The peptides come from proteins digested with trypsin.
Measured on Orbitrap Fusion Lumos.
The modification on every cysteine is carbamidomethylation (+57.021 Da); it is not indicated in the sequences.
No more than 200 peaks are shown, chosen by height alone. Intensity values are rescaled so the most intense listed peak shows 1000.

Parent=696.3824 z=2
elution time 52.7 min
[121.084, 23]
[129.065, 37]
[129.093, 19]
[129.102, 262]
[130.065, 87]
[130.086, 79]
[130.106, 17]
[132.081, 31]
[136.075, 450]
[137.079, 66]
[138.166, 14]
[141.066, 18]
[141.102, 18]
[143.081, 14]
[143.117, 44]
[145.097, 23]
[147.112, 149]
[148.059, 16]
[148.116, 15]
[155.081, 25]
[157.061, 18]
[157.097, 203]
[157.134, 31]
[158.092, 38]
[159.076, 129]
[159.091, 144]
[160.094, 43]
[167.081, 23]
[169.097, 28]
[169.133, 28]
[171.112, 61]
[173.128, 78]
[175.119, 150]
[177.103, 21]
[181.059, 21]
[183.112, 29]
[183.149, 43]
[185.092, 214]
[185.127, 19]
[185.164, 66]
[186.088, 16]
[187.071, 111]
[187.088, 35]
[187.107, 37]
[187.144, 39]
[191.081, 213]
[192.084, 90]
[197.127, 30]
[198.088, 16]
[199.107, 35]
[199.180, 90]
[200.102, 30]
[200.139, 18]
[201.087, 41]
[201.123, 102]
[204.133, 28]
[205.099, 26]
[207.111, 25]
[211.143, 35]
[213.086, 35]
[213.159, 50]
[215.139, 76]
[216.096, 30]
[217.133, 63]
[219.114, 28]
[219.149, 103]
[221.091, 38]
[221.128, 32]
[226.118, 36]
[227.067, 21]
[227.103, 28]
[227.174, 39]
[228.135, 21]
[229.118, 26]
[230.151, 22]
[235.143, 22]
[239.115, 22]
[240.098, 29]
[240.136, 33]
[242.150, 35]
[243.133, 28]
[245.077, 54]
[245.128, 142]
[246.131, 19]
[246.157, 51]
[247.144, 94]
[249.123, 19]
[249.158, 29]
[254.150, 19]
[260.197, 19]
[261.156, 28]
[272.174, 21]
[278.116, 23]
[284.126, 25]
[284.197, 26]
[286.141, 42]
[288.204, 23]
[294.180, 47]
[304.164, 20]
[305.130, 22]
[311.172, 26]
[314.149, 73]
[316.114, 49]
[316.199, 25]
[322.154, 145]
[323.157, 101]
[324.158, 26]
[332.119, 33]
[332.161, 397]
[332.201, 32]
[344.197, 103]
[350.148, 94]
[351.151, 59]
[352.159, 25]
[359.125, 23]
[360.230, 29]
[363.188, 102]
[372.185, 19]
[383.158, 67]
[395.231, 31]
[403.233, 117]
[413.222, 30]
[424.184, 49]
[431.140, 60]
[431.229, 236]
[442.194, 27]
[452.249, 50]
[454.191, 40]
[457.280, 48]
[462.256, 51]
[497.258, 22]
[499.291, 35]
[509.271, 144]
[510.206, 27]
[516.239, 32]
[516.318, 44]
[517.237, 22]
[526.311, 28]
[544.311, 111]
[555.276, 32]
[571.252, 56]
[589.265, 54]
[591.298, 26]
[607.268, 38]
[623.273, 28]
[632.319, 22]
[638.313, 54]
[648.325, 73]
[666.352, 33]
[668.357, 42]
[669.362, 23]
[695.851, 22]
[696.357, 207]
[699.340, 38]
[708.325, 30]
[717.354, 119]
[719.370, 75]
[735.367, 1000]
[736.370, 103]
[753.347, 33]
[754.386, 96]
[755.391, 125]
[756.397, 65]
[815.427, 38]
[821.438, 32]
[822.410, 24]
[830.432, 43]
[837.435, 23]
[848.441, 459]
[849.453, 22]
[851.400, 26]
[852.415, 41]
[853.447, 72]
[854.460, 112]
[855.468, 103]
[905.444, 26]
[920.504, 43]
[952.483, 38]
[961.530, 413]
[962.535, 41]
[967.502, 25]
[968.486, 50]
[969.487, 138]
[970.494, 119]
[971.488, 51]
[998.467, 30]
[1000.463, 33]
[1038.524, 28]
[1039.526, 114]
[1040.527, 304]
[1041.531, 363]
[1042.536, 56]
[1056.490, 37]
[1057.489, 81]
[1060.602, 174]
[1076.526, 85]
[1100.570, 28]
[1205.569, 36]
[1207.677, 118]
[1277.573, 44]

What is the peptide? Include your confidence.
- SPFVIIPEGGTFK - 0.99

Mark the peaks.
129.10 y1-H2O, 130.09 y1-NH3, 130.11 y1-H2O M+1, 147.11 y1, 148.12 y1 M+1, 157.10 a2, 167.08 b2-H2O, 185.09 b2, 198.09 internal-GGT-H2O, 216.10 internal-GGT, 284.13 internal-PEG, 294.18 y2, 304.16 a3, 314.15 b3-H2O, 332.16 b3, 344.20 internal-PFV, 360.23 internal-FVI, 395.23 y3, 403.23 a4, 413.22 b4-H2O, 431.23 b4, 442.19 internal-PEGGT, 452.25 y4, 457.28 internal-PFVI, 509.27 y5, 516.32 a5, 544.31 b5, 589.27 internal-PEGGTF, 638.31 y6, 717.35 y7-H2O, 735.37 y7, 736.37 y7 M+1, 830.43 y8-H2O, 848.44 y8, 961.53 y9, 962.54 y9 M+1, 1060.60 y10, 1207.68 y11
Probable second peptide in the scan: DAEDIEAWVSEK/2 at m/z 696.32, with 187.07 b2, 316.11 b3, 363.19 y3, 431.14 b4, 462.26 y4, 719.37 y6, 1076.53 y9, 1205.57 y10